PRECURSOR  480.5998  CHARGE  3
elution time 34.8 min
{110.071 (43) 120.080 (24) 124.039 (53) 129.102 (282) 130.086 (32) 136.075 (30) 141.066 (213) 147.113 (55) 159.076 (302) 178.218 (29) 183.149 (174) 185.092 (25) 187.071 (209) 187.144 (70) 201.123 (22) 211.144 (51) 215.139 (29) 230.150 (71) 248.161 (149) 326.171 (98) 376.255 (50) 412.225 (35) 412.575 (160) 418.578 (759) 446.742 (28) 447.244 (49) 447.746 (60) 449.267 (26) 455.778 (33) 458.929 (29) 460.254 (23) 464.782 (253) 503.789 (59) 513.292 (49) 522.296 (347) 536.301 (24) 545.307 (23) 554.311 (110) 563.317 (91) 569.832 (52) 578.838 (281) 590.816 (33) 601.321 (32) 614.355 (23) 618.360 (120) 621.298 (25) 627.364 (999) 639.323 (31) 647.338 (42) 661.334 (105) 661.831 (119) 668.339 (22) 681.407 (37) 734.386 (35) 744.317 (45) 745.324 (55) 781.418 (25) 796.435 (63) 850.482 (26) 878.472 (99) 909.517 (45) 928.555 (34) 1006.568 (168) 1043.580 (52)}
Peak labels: y1 +K (147.113); y2 +T (248.161); y3 +K (376.255); y8 (928.555); y8^2+ (464.782); y9 +D (1043.580); y9^2+ (522.296); y10^2+ +I (578.838); y11^2+ +P (627.364); y11^3+ (418.578); b2 +GE (187.071); b12^2+ (647.338); y1-H2O (129.102); y1-NH3 (130.086); y2-H2O (230.150); y8-H2O^2+ (455.778); y9-H2O^2+ (513.292); y10-H2O^2+ (569.832); y11-H2O^2+ (618.360); a2 (159.076); int PI-CO (183.149); int PI (211.144); int PID (326.171); int PIDERG (668.339)
Candidate: GEPIDERGPIKTK
Estimated probability: 99%
Molecular formula: C62H106N18O21 | Calculated monoisotopic mass: 1438.7780 Da | Bonds covered: 7 of 12 | Organism: Homo sapiens | Observed mass: 1438.778 Da

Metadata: Origin (species): Homo sapiens. Conditions of this sample: extract: HLA-I bound peptides (immunoprecipitation). The peptides went into the measurement without being digested by a protease. Instrument and fragmentation method: Orbitrap Fusion Lumos, HCD.